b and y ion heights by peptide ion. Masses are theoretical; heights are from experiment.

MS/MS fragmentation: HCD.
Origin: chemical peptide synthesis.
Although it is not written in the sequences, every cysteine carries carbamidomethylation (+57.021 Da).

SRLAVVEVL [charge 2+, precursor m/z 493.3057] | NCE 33
[132.102 14] y(1)
[231.170 10] y(2)
[244.140 1] b(2)
[264.169 1] b(5)++
[313.703 1] b(6)++
[357.224 1] b(3)
[360.213 1] y(3)
[378.224 1] b(7)++
[428.262 3] b(4)
[527.330 20] b(5)
[626.398 24] b(6)
[755.441 100] b(7)
[854.509 11] b(8)

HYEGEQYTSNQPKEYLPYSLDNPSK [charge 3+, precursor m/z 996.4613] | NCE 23
[301.130 98] b(2)
[331.198 43] y(3)
[430.172 25] b(3)
[445.241 54] y(4)
[846.368 15] b(14)++
[907.358 15] b(7)
[923.447 16] y(8)
[927.900 13] b(15)++
[984.442 32] b(16)++
[1008.406 14] b(8)
[1020.500 100] y(9)
[1272.072 13] b(21)++
[1279.606 22] y(22)++
[1296.647 15] y(11)
[1329.093 16] b(22)++
[1337.539 39] b(11)
[1344.127 40] y(23)++
[1425.659 20] y(24)++
[1425.690 20] y(12)

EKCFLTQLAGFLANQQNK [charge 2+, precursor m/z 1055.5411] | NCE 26
[147.113 4] y(1)
[258.145 5] b(2)
[261.156 15] y(2)
[389.214 6] y(3)
[418.175 18] b(3)
[517.273 8] y(4)
[565.244 11] b(4)
[631.316 32] y(5)
[678.328 19] b(5)
[702.353 36] y(6)
[779.376 14] b(6)
[815.437 36] y(7)
[907.434 16] b(7)
[925.467 4] b(16)++
[926.972 9] y(16)++
[962.505 17] y(8)
[982.488 12] b(17)++
[991.020 15] y(17)++
[1019.527 100] y(9)
[1020.518 41] b(8)
[1090.564 88] y(10)
[1091.555 45] b(9)
[1148.577 7] b(10)
[1203.648 53] y(11)
[1295.645 19] b(11)
[1331.707 38] y(12)
[1408.729 19] b(12)
[1432.754 69] y(13)
[1479.766 16] b(13)
[1545.838 26] y(14)
[1593.809 9] b(14)
[1692.907 15] y(15)
[1721.868 9] b(15)
[1849.927 6] b(16)
[1852.937 9] y(16)

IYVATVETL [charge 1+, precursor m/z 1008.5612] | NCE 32
[132.102 8] y(1)
[233.150 12] y(2)
[277.155 100] b(2)
[362.192 4] y(3)
[376.223 74] b(3)
[447.260 17] b(4)
[548.308 23] b(5)
[562.308 3] y(5)
[647.376 8] b(6)
[776.419 4] b(7)
[877.467 3] b(8)

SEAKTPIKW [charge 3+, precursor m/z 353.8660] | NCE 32
[205.097 26] y(1)
[208.611 2] b(4)++
[217.082 38] b(2)
[272.168 24] y(4)++
[288.119 4] b(3)
[333.192 100] y(2)
[416.214 3] b(4)
[446.276 15] y(3)
[517.262 11] b(5)
[543.329 39] y(4)
[644.377 21] y(5)
[772.472 3] y(6)

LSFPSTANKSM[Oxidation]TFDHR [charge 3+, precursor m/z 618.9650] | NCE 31
[175.119 20] y(1)
[201.123 19] b(2)
[312.178 100] y(2)
[348.192 1] b(3)
[427.205 3] y(3)
[455.198 2] y(7)++
[519.245 3] y(8)++
[532.277 1] b(5)
[574.273 5] y(4)
[576.267 8] y(9)++
[611.785 12] y(10)++
[662.309 20] y(11)++
[675.321 10] y(5)
[705.825 37] y(12)++
[714.845 2] b(13)++
[754.352 80] y(13)++
[772.359 2] b(14)++
[827.886 8] y(14)++
[871.402 11] y(15)++
[909.388 14] y(7)
[1037.483 5] y(8)
[1151.526 5] y(9)
[1222.563 2] y(10)
[1741.796 1] y(15)

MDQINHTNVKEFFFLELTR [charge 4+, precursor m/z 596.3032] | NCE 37
[175.119 43] y(1)
[247.075 15] b(2)
[276.167 16] y(2)
[375.133 15] b(3)
[389.251 55] y(3)
[518.293 100] y(4)
[536.795 3] y(8)++
[631.377 78] y(5)
[655.812 6] b(11)++
[729.346 4] b(12)++
[739.319 4] b(6)
[778.446 52] y(6)
[822.443 4] y(13)++
[840.367 5] b(7)
[925.514 25] y(7)
[954.410 8] b(8)
[1004.536 4] y(16)++
[1053.478 19] b(9)
[1072.583 21] y(8)
[1201.625 18] y(9)
[1329.720 7] y(10)

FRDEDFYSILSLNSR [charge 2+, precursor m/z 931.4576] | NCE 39
[175.119 61] y(1)
[262.151 16] y(2)
[304.177 22] b(2)
[376.194 13] y(3)
[419.204 28] b(3)
[489.278 14] y(4)
[530.722 6] b(8)++
[548.246 25] b(4)
[576.310 36] y(5)
[663.273 100] b(5)
[689.394 28] y(6)
[802.478 20] y(7)
[810.342 17] b(6)
[857.923 5] y(14)++
[889.510 48] y(8)
[973.405 13] b(7)
[1052.573 43] y(9)
[1060.437 36] b(8)
[1173.521 28] b(9)
[1199.642 77] y(10)
[1286.605 7] b(10)
[1314.669 19] y(11)
[1373.637 8] b(11)
[1443.711 18] y(12)
[1558.738 18] y(13)

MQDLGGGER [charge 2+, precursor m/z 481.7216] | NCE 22
[175.119 8] y(1)
[260.106 46] b(2)
[375.133 25] b(3)
[416.201 14] y(8)++
[418.204 11] y(4)
[475.226 50] y(5)
[488.217 7] b(4)
[545.239 3] b(5)
[588.310 14] y(6)
[703.337 100] y(7)
[831.396 14] y(8)